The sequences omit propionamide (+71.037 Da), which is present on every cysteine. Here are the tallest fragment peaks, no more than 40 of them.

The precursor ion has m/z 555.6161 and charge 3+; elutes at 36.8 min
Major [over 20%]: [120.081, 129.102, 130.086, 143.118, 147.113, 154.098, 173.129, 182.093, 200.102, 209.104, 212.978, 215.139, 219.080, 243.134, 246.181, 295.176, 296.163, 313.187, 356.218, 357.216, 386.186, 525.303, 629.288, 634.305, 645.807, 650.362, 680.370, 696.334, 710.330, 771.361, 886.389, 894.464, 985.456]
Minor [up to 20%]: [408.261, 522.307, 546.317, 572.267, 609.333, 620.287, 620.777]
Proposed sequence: no peptide assigned
Precursor neutral mass: 1663.826 Da

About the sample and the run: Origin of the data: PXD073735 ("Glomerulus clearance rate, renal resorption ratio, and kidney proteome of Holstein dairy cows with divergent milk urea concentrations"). The sample under study is from Bos taurus. Conditions of this sample: strain: German Holstein; material: kidney cortex and medulla; medium: total mixed ration, 15% crude protein. Peptides were produced with trypsin as the protease. Run on Q Exactive HF.